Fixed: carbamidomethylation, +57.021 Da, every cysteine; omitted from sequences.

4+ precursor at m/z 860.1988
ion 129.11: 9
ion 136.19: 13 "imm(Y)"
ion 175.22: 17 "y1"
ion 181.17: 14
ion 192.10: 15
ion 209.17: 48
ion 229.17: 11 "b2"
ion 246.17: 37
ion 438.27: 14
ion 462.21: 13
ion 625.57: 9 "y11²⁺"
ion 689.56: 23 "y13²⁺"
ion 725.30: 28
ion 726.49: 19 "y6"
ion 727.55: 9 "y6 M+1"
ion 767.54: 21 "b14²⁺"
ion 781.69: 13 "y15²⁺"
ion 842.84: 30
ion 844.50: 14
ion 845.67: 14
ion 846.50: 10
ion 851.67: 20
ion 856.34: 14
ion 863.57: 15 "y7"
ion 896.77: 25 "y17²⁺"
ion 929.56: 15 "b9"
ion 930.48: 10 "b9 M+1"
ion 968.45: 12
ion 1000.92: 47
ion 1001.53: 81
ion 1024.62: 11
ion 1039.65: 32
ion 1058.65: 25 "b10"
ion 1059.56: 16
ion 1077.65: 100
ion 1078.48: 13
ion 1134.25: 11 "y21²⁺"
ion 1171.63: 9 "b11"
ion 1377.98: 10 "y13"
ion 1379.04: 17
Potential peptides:
#1 VEAARPYAAEITNM(+15.99)LTELAGASALDHPLLVER [0.90]
Mods: oxidation on M14 | Matched intensity: 29% | Bonds covered: 12 of 31 | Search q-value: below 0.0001 | Order not fixed by the main ion series: V1-E2, A3-A9, T12-M14, T16-E17, L18-A19, G20-A21, S22-D25, P27-E31

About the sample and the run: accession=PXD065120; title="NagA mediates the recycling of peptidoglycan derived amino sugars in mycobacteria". In terms of species, the sample is from Mycolicibacterium smegmatis. Sample details: material: whole cells; medium: Middlebrook 7H9; time: mid-exponential phase (OD600 0.8); genotype: wild type. The proteins had been digested by trypsin. The peptides were measured on Orbitrap Fusion. Fragment masses are of low resolution, good to about 0.5 m/z.